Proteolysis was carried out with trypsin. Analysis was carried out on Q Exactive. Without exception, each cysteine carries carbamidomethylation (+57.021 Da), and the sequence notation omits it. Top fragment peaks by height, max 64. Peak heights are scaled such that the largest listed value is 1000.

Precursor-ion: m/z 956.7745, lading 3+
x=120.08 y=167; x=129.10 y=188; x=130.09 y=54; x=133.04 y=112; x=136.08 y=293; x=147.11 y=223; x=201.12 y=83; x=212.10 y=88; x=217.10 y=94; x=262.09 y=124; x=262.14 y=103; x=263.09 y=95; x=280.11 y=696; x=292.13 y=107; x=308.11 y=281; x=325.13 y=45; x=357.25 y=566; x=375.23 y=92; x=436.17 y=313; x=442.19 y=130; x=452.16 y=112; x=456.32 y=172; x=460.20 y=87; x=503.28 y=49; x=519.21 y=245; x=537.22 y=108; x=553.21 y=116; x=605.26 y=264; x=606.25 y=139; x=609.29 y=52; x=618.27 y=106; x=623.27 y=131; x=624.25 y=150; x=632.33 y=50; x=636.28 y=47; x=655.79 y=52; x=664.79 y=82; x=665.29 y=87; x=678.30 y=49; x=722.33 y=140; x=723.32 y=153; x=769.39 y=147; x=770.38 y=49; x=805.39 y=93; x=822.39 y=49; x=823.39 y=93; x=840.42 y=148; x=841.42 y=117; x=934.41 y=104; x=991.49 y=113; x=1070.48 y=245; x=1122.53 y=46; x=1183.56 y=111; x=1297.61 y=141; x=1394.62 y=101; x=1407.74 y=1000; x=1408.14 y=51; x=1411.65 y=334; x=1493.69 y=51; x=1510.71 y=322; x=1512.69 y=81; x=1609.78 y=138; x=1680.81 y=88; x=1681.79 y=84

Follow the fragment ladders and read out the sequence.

A precursor at m/z 956.7745 with charge 3+ means a neutral mass of 2867.302 Da.

Series: y; read from: C-terminus; start: water plus a proton (19.018):
y1 147.11: +128.09 = K
y2 262.14: +115.03 = D
y3 375.23: +113.09 = L/I
y4 503.28: +128.05 = Q
y5 632.33: +129.05 = E
y6 769.39: +137.06 = H
y7 840.42: +71.03 = A
y9 1070.48: +230.06 = tentatively D + D
y10 1183.56: +113.08 = L/I
y11 1297.61: +114.05 = N
y12 1411.65: +114.04 = N
y13 1510.71: +99.06 = V
y14 1609.78: +99.07 = V
y15 1680.81: +71.03 = A
Going from the last y ion to the whole peptide (MH+): 1187.50 = an unresolved gap

Beginning at a proton (1.007), read the b ions from the N-terminus:
b2 308.11: +307.10 = tentatively C(+57.02) + F, order unknown
b3 436.17: +128.06 = Q
b4 537.22: +101.05 = T
b5 636.28: +99.06 = V

Between the cleavages of b 636.28 and y 1680.81, by the precursor mass: 552.23 = an unresolved gap

So far the sequence reads (307.10 Da)QTV(552.23 Da)AVVNNL(230.06 Da)AHEQLDK, with masses in place of the unread parts. L stands for leucine or isoleucine, which have the same mass.

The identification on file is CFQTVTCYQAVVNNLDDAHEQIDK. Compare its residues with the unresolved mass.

307.10: C[Carbamidomethyl]F, 307.099 by calculation
552.23: TC[Carbamidomethyl]YQ, 552.200 by calculation
230.06: DD, 230.054 by calculation
Total: 2867.285 Da calculated, 2867.302 Da from the precursor.

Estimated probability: 0.99
Peaks accounted for: 280.11 a2; 1411.65 y12; 1510.71 y13; 436.17 b3; 136.08 imm. Y; 308.11 b2; 1070.48 y9; 519.21 b4-18; 147.11 y1; 129.10 y1-18; 120.08 imm. F; 840.42 y7; 769.39 y6; 1297.61 y11; 1609.78 y14; 262.09 TC internal; 553.21 TCYQ internal; 133.04 a1; 452.16 CYQ internal; 1183.56 y10; 537.22 b4; 292.13 YQ internal; 618.27 b5-18; 262.14 y2; 1394.62 y12-17; 823.39 y7-17; 805.39 y14^2; 375.23 y3; 1680.81 y15; 201.12 TV internal; 130.09 y1-17; 1493.69 y13-17; 632.33 y5; 503.28 y4; 636.28 b5